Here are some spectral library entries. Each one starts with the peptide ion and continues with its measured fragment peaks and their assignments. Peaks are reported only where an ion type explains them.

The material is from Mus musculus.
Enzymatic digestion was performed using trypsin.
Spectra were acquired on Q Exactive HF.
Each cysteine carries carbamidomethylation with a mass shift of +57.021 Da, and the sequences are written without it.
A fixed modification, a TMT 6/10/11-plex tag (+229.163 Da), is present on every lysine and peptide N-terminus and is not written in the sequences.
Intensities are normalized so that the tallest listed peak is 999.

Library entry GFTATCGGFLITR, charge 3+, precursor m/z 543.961
[
> 120.081 999 Imm-F
> 133.043 351 Imm-C(cam)
> 158.093 101 y(1)-NH3
> 175.119 423 y(1)
> 177.102 67 internal GF-CO
> 205.098 51 internal GF
> 215.139 59 internal IT
> 218.060 62 internal CG
> 230.171 575 tag ion
> 259.141 216 y(2)-NH3
> 262.119 212 internal GGF
> 275.081 164 internal CGG
> 276.167 210 y(2)
> 287.192 266 b(1)
> 318.182 57 internal GFL
> 372.224 52 y(3)-NH3
> 375.203 117 internal GGFL
> 389.251 284 y(3)
> 406.265 233 a(2)
> 422.149 60 internal CGGF
> 434.261 490 b(2)
> 502.336 313 y(4)
> 507.313 190 a(3)
> 517.297 345 b(3)-H2O
> 535.308 864 b(3)
> 578.351 251 a(4)
> 588.334 85 b(4)-H2O
> 606.346 643 b(4)
> 649.403 130 y(5)
> 679.400 94 a(5)
> 689.383 208 b(5)-H2O
> 706.427 212 y(6)
> 707.386 106 b(5)
> 763.448 577 y(7)
> 923.478 183 y(8)
> 981.466 54 b(8)
]
ID confidence: 0.99

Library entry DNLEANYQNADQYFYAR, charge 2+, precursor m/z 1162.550
[
> 101.072 94 Imm-Q
> 120.081 152 Imm-F
> 136.076 362 Imm-Y
> 158.093 134 y(1)-NH3
> 175.119 481 y(1)
> 186.087 86 internal AN
> 207.113 59 internal YA-CO
> 229.130 95 y(2)-NH3
> 230.171 999 tag ion
> 235.108 61 internal YA
> 244.094 79 internal DQ
> 246.156 139 y(2)
> 283.144 62 internal YF-CO
> 292.130 85 internal YQ
> 311.139 85 internal YF
> 345.198 535 b(1)
> 392.194 70 y(3)-NH3
> 409.221 66 y(3)
> 431.246 290 a(2)
> 439.199 62 internal QYF
> 459.241 486 b(2)
> 544.330 385 a(3)
> 556.290 88 y(4)
> 572.325 317 b(3)
> 673.373 212 a(4)
> 701.368 639 b(4)
> 719.353 65 y(5)
> 772.406 260 b(5)
> 830.383 70 y(6)-NH3
> 847.411 683 y(6)
> 886.449 376 b(6)
> 962.437 58 y(7)
> 1021.513 65 a(7)
> 1033.474 61 y(8)
> 1049.514 146 b(7)
> 1147.517 78 y(9)
> 1177.570 65 b(8)
> 1438.634 71 y(11)
> 1552.681 57 y(12)
> 1623.712 97 y(13)
]
ID confidence: 0.99

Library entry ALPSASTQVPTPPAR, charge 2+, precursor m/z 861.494
[
> 112.088 38 Imm-R-NH3
> 158.093 58 y(1)-NH3
> 167.082 37 internal PS-H2O
> 169.097 42 internal PA
> 175.119 209 y(1)
> 185.092 34 internal PS
> 230.170 999 tag ion
> 273.213 281 a(1)
> 301.208 750 b(1)
> 326.183 52 y(3)-NH3
> 386.297 165 a(2)
> 414.292 327 b(2)
> 423.235 224 y(4)-NH3
> 440.262 142 y(4)
> 572.267 37 internal PSASTQ
> 598.379 49 b(4)
> 621.338 45 y(6)-NH3
> 638.363 145 y(6)
> 669.411 49 b(5)
> 756.451 36 b(6)
> 839.482 37 b(7)-H2O
> 985.557 79 b(8)
> 1053.574 39 y(10)
> 1084.622 57 b(9)
> 1211.638 54 y(12)
> 1308.692 339 y(13)
> 1421.784 48 y(14)
]
ID confidence: 0.99

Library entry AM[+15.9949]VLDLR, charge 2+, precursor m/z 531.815
[
> 112.087 33 Imm-R-NH3
> 158.093 98 y(1)-NH3
> 175.119 387 y(1)
> 230.170 653 tag ion
> 271.176 112 y(2)-NH3
> 273.212 104 a(1)
> 288.203 999 y(2)
> 301.207 134 b(1)
> 384.245 127 b(2)-CH4SO
> 448.242 30 b(2)
> 483.313 137 b(3)-CH4SO
> 499.815 72 parent-CH4SO(2+)
> 547.311 17 b(3)
> 596.399 72 b(4)-CH4SO
> 615.383 15 y(5)
> 711.424 354 b(5)-CH4SO
> 775.422 15 b(5)
]
ID confidence: 0.98

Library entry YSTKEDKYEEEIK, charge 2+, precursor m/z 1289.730
[
> 230.170 999 tag ion
> 365.239 77 a(1)
> 376.276 376 y(1)
> 393.234 96 b(1)
> 452.270 25 a(2)
> 480.266 58 b(2)
> 489.360 204 y(2)
> 581.314 33 b(3)
> 618.403 109 y(3)
> 698.909 87 y(7)(2+)
> 747.446 94 y(4)
> 876.488 52 y(5)
> 910.579 43 a(4)
> 916.508 52 b(9)(2+)
> 938.573 60 b(4)
> 981.029 62 b(10)(2+)
> 999.576 27 y(10)(2+)
> 1039.552 48 y(6)
> 1045.552 102 b(11)(2+)
> 1067.616 77 b(5)
> 1093.615 31 y(12)(2+)
> 1182.642 342 b(6)
> 1280.722 63 parent-H2O(2+)
> 1396.810 165 y(7)
> 1511.847 39 y(8)
> 1539.901 30 b(7)
> 2090.100 37 b(11)
]
ID confidence: 0.99

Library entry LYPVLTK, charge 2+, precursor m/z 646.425
[
> 136.076 53 Imm-Y
> 169.134 87 internal PV-CO
> 197.129 89 internal PV
> 230.170 999 tag ion
> 233.128 10 internal YP-CO
> 261.124 33 internal YP
> 310.212 38 internal PVL
> 315.260 326 a(1)
> 343.254 572 b(1)
> 360.192 12 internal YPV
> 376.276 202 y(1)
> 477.324 233 y(2)
> 506.318 290 b(2)
> 590.408 209 y(3)
> 603.373 30 b(3)
> 674.444 41 a(4)
> 689.477 59 y(4)
> 702.442 64 b(4)
> 768.518 24 y(5)-H2O
> 786.530 320 y(5)
> 815.525 49 b(5)
> 949.593 72 y(6)
]
ID confidence: 0.99